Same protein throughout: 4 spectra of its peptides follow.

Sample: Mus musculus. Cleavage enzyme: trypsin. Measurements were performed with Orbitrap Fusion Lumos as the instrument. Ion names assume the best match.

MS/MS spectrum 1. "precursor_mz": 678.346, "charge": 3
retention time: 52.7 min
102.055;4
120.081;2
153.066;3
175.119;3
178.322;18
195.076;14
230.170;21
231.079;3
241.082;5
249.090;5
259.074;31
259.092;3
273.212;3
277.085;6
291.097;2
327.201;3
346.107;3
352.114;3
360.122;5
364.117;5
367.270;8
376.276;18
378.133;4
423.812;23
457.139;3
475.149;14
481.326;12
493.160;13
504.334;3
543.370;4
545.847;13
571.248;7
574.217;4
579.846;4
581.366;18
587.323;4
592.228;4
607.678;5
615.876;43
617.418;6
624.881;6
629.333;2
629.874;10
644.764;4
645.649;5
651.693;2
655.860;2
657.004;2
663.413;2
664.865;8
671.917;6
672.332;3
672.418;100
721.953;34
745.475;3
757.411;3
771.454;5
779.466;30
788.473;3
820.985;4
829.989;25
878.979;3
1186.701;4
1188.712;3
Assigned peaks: 376.276 is y1; 367.270 is y2++; 423.812 is y3++; 481.326 is y4++; 545.847 is y5++; 581.366 is y6++; 664.865 is y7++; 878.979 is y11++; 277.085 is b2; 378.133 is b3; 493.160 is b4; 592.228 is b5; 615.876 is y7-H3PO4++; 655.860 is y7-H2O++; 672.418 is y8-H3PO4++; 721.953 is y9-H3PO4++; 779.466 is y10-H3PO4++; 829.989 is y11-H3PO4++; 259.074 is b2-H2O; 360.122 is b3-H2O; 475.149 is b4-H2O; 574.217 is b5-H2O; 102.055 is a1; 249.090 is a2; 346.107 is internal M(ox)TD-H2O; 364.117 is internal M(ox)TD; 230.170 is cleaved tag
Best candidate: (ac)-SM(ox)TDVLS(ph)AEDIK(tmt)K(tmt) [near certain]

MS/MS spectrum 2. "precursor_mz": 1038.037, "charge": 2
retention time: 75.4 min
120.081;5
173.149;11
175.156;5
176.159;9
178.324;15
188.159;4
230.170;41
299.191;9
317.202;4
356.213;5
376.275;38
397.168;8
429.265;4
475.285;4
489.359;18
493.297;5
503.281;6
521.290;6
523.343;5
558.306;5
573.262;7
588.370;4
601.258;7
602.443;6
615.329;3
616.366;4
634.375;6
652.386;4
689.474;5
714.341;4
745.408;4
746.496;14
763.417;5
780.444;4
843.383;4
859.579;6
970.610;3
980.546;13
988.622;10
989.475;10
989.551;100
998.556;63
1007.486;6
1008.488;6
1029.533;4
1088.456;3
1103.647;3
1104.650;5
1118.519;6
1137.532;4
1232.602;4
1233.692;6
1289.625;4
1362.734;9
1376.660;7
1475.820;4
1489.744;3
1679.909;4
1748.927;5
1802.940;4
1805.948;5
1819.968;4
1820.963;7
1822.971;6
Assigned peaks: 376.275 is y1; 489.359 is y2; 602.443 is y3; 689.474 is y4; 746.496 is y5; 859.579 is y6; 988.622 is y7; 1103.647 is y8; 397.168 is b1; 601.258 is b3; 714.341 is b4; 843.383 is b5; 970.610 is y7-H2O; 356.213 is b2-H3PO4; 503.281 is b3-H3PO4; 616.366 is b4-H3PO4; 745.408 is b5-H3PO4; 989.475 is b7-H3PO4; 1118.519 is b8-H3PO4; 573.262 is a3; 1029.533 is prec-NH3++; 120.081 is imm F; 230.170 is cleaved tag
Best candidate: (tmt)-S(ph)GFIEEDELGSILK(tmt) [near certain]

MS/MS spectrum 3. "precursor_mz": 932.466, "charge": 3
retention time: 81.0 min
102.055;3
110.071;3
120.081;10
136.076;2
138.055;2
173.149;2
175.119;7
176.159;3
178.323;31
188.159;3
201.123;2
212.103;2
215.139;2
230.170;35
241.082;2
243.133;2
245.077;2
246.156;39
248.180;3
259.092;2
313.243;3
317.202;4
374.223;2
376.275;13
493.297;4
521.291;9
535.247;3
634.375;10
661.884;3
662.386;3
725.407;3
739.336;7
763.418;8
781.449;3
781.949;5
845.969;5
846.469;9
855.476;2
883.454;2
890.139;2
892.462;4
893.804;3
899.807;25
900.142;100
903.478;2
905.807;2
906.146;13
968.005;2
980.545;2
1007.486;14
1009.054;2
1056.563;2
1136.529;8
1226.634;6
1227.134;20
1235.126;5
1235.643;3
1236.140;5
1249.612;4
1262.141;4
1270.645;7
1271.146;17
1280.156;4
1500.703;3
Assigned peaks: 175.119 is y1; 246.156 is y2; 535.247 is y5; 739.336 is y7; 661.884 is y10++; 317.202 is b1; 374.223 is b2; 521.291 is b3; 634.375 is b4; 763.418 is b5; 892.462 is b6; 1007.486 is b7; 1136.529 is b8; 1249.612 is b9; 781.449 is y13-H3PO4++; 845.969 is y14-H3PO4++; 903.478 is y15-H3PO4++; 968.005 is y16-H3PO4++; 1226.634 is b19-H3PO4++; 493.297 is a3; 899.807 is prec-H3PO4+++; 102.055 is imm E; 120.081 is imm F; 230.170 is cleaved tag; 662.386 is y10++ 13C; 781.949 is y13-H3PO4++ 13C; 846.469 is y14-H3PO4++ 13C
Best candidate: (tmt)-SGFIEEDELGS(ph)ILK(tmt)GFSSDAR [near certain]

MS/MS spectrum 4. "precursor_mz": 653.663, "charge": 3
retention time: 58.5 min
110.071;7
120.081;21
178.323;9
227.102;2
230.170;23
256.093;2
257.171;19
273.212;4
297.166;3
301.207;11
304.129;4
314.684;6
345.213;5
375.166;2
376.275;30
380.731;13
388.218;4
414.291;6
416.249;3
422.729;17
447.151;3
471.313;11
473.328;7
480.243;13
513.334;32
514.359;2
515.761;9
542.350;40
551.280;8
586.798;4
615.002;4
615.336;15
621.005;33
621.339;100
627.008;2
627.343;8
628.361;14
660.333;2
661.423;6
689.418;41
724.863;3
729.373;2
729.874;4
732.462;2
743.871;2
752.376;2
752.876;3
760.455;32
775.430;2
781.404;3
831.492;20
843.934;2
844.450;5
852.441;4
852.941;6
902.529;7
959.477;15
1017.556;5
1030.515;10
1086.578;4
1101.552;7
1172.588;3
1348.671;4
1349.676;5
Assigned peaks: 376.275 is y1; 513.334 is y2; 257.171 is y2++; 628.361 is y3; 314.684 is y3++; 775.430 is y4; 388.218 is y4++; 301.207 is b1; 414.291 is b2; 471.313 is b3; 542.350 is b4; 689.418 is b5; 760.455 is b6; 831.492 is b7; 902.529 is b8; 1017.556 is b9; 844.450 is y5-H3PO4; 422.729 is y5-H3PO4++; 959.477 is y6-H3PO4; 480.243 is y6-H3PO4++; 1030.515 is y7-H3PO4; 515.761 is y7-H3PO4++; 1101.552 is y8-H3PO4; 551.280 is y8-H3PO4++; 1172.588 is y9-H3PO4; 586.798 is y9-H3PO4++; 660.333 is y10-H3PO4++; 1086.578 is b10-H3PO4; 1348.671 is b12-H3PO4; 273.212 is a1; 514.359 is a4; 661.423 is a5; 732.462 is a6; 621.005 is prec-H3PO4+++; 110.071 is imm H; 120.081 is imm F; 230.170 is cleaved tag; 1349.676 is b12-H3PO4 13C
Best candidate: (tmt)-AIGAFAAADS(ph)FDHK(tmt) [near certain]

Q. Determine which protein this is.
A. Parvalbumin alpha (Pvalb, P32848).

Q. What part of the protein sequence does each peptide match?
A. SMTDVLSAEDIKK (2-14), AIGAFAAADSFDHK (15-28), SGFIEEDELGSILK (56-69), SGFIEEDELGSILKGFSSDAR (56-76).

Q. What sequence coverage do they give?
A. Coverage = 48/110 residues = 44%.